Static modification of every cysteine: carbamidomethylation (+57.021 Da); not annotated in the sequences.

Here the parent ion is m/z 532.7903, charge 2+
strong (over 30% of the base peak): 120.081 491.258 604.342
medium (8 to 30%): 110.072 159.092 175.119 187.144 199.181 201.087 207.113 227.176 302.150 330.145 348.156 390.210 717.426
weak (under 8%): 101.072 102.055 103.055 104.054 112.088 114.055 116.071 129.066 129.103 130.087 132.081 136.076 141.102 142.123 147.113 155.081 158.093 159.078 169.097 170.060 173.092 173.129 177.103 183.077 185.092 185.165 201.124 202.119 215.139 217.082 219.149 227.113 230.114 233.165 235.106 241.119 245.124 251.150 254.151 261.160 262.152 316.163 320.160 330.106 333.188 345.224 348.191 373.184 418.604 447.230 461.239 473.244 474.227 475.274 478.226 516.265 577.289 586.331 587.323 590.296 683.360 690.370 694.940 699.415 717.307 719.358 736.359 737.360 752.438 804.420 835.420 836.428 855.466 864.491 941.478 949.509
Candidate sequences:
1. [Acetyl]-ASFLITGASR (0.99)
PTMs: acetylation on the N-terminus | Molecular formula: C47H77N13O15 | Calculated mass: 1063.5662 Da | Share of listed intensity explained: 76% | Backbone bonds with an ion: 9 of 9 | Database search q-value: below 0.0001 | Protein match: Short chain oxidoreductase (NCU10572, V5ILT5) | Location: 2-11 | Taxon: Neurospora crassa | Observed mass: 1063.566 Da | Order taken from the database: none
Annotation: int(GA-CO) 101.072 | R-NH3 immonium 112.088 | b1 114.055 | F immonium 120.081 | int(GA) 129.066 | y1-NH3 158.093 | int(TG) 159.078 | a2 173.092 | y1 175.119 | b2-H2O 183.077 | int(IT-CO) 187.144 | int(LI-CO) 199.181 | b2 201.087 | int(SF-CO) 207.113 | int(IT) 215.139 | int(LI) 227.176 | int(TGA) 230.114 | int(FL-CO) 233.165 | int(SF) 235.106 | y2-NH3 245.124 | int(FL) 261.160 | y2 262.152 | y3-NH3 316.163 | a3 320.160 | b3-H2O 330.145 | y3 333.188 | b3 348.156 | int(SFL) 348.191 | y4-NH3 373.184 | y4 390.210 | b4 461.239 | y5-H2O 473.244 | y5-NH3 474.227 | y5 491.258 | y6-H2O 586.331 | y6 604.342 | y7-H2O 699.415 | y7 717.426 | y8 864.491

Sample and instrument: Sampled organism(s): Neurospora crassa. The sample: strain: FGSC 2489; genotype: wild type; medium: Vogel's salts, pre-grown on 2% sucrose; treatment: D-galacturonic acid + L-rhamnose; dose: 1 mM each; time: 2 minute. Proteolytic enzyme: trypsin. Acquisition was done on Q Exactive.